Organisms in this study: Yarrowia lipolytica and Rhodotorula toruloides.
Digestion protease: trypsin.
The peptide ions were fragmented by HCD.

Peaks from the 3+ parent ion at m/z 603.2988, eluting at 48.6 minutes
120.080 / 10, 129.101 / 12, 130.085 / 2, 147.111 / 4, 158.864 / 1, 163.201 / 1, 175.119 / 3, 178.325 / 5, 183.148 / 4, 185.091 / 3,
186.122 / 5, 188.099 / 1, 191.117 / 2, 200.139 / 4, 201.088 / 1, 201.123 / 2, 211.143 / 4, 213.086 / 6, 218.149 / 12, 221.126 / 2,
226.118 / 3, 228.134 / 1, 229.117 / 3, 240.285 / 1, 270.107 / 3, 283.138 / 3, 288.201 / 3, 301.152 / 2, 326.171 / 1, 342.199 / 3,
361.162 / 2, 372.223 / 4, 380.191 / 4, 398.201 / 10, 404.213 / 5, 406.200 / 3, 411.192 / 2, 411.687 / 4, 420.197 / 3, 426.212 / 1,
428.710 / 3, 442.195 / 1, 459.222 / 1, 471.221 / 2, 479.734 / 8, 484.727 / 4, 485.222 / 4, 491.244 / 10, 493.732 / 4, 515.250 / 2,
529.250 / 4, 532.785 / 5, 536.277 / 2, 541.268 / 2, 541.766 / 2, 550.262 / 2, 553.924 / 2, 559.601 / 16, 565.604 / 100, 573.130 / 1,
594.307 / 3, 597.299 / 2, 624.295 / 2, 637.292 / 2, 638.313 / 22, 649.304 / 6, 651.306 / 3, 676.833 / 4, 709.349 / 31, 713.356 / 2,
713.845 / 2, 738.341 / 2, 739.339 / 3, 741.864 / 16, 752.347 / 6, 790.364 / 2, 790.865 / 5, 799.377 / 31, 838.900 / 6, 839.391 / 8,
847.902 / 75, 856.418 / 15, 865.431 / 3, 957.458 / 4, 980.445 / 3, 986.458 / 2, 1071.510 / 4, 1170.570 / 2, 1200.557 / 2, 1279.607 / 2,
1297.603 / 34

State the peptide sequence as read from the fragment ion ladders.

Precursor record: m/z 603.2988 | charge 3+ | neutral mass 1806.875 Da.

Starting from water plus a proton (19.018), the y series reads from the C-terminus:
y1 147.111: +128.093 = K
y2 218.149: +71.038 = A
y 404.213: +186.064 = a gap that may be W, or A + D, or E + G (this step gives no order)
y 491.244: +87.031 = S
y 638.313: +147.069 = F
y 709.349: +71.036 = A
y 856.418: +147.069 = F
y 957.458: +101.040 = T
y 1071.510: +114.052 = N
y 1200.557: +129.047 = E
y 1297.603: +97.046 = P
Taking the last y ion from MH+ leaves 510.28 = a gap, left open

b-ion ladder, read starting at the N-terminus, from a single proton (1.007):
b2 211.143: +210.136 = a gap that may be L/I + P (this step gives no order)
b3 326.171: +115.028 = D
b 1170.570: +844.399 = a gap, left open

Joining the ladders at b 326.171 and y 1297.603: 185.12 = a gap that may be G + K (this step gives no order)

Together the steps give (210.136 Da)D(185.12 Da)PENTFAFS(186.064 Da)AK, with each open stretch written as its mass.

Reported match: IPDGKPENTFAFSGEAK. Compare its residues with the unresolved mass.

IP accounts for the 210.136 gap (calc. 210.137).
GK accounts for the 185.12 gap (calc. 185.116).
GE accounts for the 186.064 gap (calc. 186.064).
Calculated mass 1806.879 Da; observed 1806.875 Da.

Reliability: 0.99
Marked peaks:
m/z 147.11: y1 +K
m/z 218.15: y2 +A
m/z 404.21: y4 +GE
m/z 491.24: y5 +S
m/z 638.31: y6 +F
m/z 709.35: y7 +A
m/z 856.42: y8 +F
m/z 428.71: y8^2+
m/z 957.46: y9 +T
m/z 1071.51: y10 +N
m/z 1200.56: y11 +E
m/z 1297.60: y12 +P
m/z 649.30: y12^2+
m/z 713.36: y13^2+ +K
m/z 741.86: y14^2+ +G
m/z 799.38: y15^2+ +D
m/z 847.90: y16^2+ +P
m/z 565.60: y16^3+
m/z 211.14: b2 +IP
m/z 326.17: b3 +D
m/z 426.21: b8^2+
m/z 1170.57: b11 +TFA
m/z 129.10: y1-18
m/z 130.09: y1-17
m/z 200.14: y2-18
m/z 201.12: y2-17
m/z 839.39: y8-17
m/z 420.20: y8-17^2+
m/z 790.36: y15-18^2+
m/z 790.87: y15-17^2+
m/z 838.90: y16-18^2+
m/z 541.27: b10-18^2+
m/z 183.15: a2
m/z 597.30: precursor-18^3+
m/z 185.09: int(PD-28)
m/z 186.12: int(GK)
m/z 201.09: int(EA)
m/z 213.09: int(PD)
m/z 270.11: int(PDG)
m/z 301.15: int(DGK)
m/z 398.20: int(PDGK)
m/z 442.20: int(PENT)
m/z 624.30: int(PDGKPE)
m/z 120.08: Imm-F
m/z 541.77: b10-18^2+ M+1
Further peaks fit a co-eluting peptide: DLLLTTGGSSSR (2+), giving y1 175.12, b2 229.12, b3 342.20, y7 651.31, y8 752.35, y9 865.43